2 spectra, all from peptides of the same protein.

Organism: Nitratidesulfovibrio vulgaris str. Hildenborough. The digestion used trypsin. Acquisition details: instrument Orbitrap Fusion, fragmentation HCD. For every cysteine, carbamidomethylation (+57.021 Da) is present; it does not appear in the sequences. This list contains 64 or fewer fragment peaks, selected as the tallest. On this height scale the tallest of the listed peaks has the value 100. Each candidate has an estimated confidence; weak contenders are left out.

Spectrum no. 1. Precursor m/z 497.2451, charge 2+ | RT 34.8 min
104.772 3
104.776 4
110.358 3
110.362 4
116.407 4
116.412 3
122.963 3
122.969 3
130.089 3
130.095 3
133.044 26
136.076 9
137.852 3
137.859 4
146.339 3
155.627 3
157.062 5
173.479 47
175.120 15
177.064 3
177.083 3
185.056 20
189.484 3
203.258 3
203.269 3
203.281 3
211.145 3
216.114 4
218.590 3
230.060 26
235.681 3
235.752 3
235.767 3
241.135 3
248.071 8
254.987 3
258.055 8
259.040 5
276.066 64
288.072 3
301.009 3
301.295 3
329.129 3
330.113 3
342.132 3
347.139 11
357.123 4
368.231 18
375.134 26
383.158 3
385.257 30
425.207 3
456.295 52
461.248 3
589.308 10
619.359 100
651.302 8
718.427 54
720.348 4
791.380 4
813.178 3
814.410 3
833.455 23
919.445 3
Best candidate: CDVYAPIR
ID confidence: near certain
Interpreted peaks:
| m/z | ion |
|---|---|
| 175.120 | y1 |
| 385.257 | y3 |
| 456.295 | y4 |
| 619.359 | y5 |
| 718.427 | y6 |
| 833.455 | y7 |
| 276.066 | b2 |
| 375.134 | b3 |
| 368.231 | y3-NH3 |
| 258.055 | b2-H2O |
| 357.123 | b3-H2O |
| 133.044 | a1 |
| 248.071 | a2 |
| 347.139 | a3 |
| 211.145 | int PI |
| 136.076 | Imm-Y |

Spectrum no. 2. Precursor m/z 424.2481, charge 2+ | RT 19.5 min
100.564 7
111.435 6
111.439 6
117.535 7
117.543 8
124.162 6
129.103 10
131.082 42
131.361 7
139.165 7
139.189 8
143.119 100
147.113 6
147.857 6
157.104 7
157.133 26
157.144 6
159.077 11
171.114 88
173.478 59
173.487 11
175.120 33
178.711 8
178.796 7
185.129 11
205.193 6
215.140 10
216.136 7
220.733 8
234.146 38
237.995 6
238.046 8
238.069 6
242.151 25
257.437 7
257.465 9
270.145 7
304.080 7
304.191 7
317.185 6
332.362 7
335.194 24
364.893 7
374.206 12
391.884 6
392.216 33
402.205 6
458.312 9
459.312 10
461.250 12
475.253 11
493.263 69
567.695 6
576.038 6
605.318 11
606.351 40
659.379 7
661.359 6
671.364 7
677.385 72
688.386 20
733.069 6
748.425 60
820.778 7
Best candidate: VAAITGTSK
ID confidence: near certain
Interpreted peaks:
| m/z | ion |
|---|---|
| 147.113 | y1 |
| 234.146 | y2 |
| 335.194 | y3 |
| 392.216 | y4 |
| 493.263 | y5 |
| 606.351 | y6 |
| 677.385 | y7 |
| 748.425 | y8 |
| 171.114 | b2 |
| 242.151 | b3 |
| 129.103 | y1-H2O |
| 216.136 | y2-H2O |
| 317.185 | y3-H2O |
| 374.206 | y4-H2O |
| 475.253 | y5-H2O |
| 659.379 | y7-H2O |
| 143.119 | a2 |
| 131.082 | int TG-CO |
| 157.133 | int AI-CO |
| 159.077 | int TG |
| 185.129 | int AI |
| 215.140 | int IT |

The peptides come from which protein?
Formate dehydrogenase, alpha subunit, selenocysteine-containing (fdnG-1, Q72EJ1).

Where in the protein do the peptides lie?
CDVYAPIR (264-271), VAAITGTSK (371-379).

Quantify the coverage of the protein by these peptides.
The peptides cover 17 of the 1005 residues, i.e. 2%.